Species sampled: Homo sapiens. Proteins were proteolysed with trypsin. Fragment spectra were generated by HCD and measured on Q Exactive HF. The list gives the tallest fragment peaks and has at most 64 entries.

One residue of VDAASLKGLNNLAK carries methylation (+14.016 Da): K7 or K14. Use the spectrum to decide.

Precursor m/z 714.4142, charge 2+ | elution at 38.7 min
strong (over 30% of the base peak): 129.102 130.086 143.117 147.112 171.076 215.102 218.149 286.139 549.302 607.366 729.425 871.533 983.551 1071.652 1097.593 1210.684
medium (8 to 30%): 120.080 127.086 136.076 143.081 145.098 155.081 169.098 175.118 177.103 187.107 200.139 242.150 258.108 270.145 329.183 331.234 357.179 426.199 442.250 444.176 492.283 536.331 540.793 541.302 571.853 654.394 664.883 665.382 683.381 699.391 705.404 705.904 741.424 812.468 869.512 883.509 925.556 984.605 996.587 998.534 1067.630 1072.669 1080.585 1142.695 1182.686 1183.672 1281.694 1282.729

VDAASLK[+14.0157]GLNNLAK, with K7 as the site. Judged by y1 at 147.112, y2 at 218.149 and b11 at 1097.593, the fit is to K7 and not to K14.

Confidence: probable
Assigned peaks: 147.11: y1 +K | 218.15: y2 +A | 331.23: y3 +L | 729.43: y7 | 871.53: y8 +K[+14.0157] | 984.61: y9 +L | 1071.65: y10 +S | 536.33: y10++ | 1142.70: y11 +A | 571.85: y11++ | 607.37: y12++ +A | 664.88: y13++ +D | 215.10: b2 +VD | 286.14: b3 +A | 357.18: b4 +A | 699.39: b7 +SLK[+14.0157] | 869.51: b9 +GL | 983.55: b10 +N | 492.28: b10++ | 1097.59: b11 +N | 549.30: b11++ | 1210.68: b12 +L | 1281.69: b13 +A | 129.10: y1-H2O | 130.09: y1-NH3 | 200.14: y2-H2O | 426.20: b5-H2O | 1080.59: b11-NH3 | 540.79: b11-NH3++ | 187.11: a2 | 329.18: a4 | 1182.69: a12 | 705.40: precursor-H2O++ | 705.90: precursor-NH3++ | 143.08: AA internal | 258.11: DAA internal | 665.38: y13++ M+1